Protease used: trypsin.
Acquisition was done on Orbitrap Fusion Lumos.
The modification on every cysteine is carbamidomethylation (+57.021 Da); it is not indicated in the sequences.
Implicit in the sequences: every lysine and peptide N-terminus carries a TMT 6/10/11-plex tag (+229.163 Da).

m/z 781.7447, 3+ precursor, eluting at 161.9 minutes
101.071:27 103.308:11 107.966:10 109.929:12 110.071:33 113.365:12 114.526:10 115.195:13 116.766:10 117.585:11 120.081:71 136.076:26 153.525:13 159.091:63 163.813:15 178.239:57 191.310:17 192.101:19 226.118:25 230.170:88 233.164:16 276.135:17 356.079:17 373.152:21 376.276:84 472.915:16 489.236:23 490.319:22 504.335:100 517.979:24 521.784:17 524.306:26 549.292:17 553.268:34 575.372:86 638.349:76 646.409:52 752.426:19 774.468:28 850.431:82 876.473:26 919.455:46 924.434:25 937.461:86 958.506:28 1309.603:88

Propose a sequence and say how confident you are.
  FFNPDSWADLFQAAGAK	99%

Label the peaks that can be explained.
376.28 y1 | 504.34 y3 | 575.37 y4 | 646.41 y5 | 774.47 y6 | 524.31 b2 | 638.35 b3 | 850.43 b5 | 937.46 b6 | 1309.60 b9 | 919.46 b6-H2O | 276.14 internal-FQ | 373.15 internal-WAD | 101.07 imm(Q) | 120.08 imm(F) | 159.09 imm(W) | 230.17 whole tag

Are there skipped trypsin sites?
No missed cleavages.

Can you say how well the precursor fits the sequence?
Theory gives m/z 781.7440; the error is then +0.9 ppm.

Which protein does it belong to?
Alpha-L-fucosidase (FUCA1, A0ABI8ANH3), residues 109 to 125.